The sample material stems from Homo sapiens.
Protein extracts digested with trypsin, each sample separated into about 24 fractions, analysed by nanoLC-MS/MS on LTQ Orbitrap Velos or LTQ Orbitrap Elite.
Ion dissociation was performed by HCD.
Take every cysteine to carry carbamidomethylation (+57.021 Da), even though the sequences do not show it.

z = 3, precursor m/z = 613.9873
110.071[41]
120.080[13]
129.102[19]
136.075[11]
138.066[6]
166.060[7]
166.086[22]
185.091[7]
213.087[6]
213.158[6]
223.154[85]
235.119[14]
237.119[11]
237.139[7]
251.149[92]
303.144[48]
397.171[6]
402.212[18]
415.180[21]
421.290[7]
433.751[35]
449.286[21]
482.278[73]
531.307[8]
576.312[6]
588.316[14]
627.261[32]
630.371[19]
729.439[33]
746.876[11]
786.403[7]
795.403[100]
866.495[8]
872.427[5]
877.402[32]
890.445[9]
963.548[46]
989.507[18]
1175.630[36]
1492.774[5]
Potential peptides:
#1 HLPSTEPDPHVVRIGW (high, 99%)
Modified residues: none | Matched intensity: 75% | Bond coverage: 8 of 15 | Observed mass: 1838.940 Da | Order not fixed by the main ion series: H1-L2, S4-E6, P7-D8, R13-W16
Matched peaks: 795.403: y14^2+, 251.149: b2, 223.154: a2, 482.278: y8^2+, 963.548: y8, 110.071: H immonium, 1175.630: y10, 433.751: y7^2+, 729.439: y6, 627.261: PSTEPD internal, 877.402: b8, 415.180: PSTE internal, 630.371: y5, 235.119: PH internal, 588.316: y10^2+, 746.876: y13^2+, 866.495: y7, 531.307: y4, 185.091: PS internal, 786.403: y14-H2O^2+, 213.087: PD internal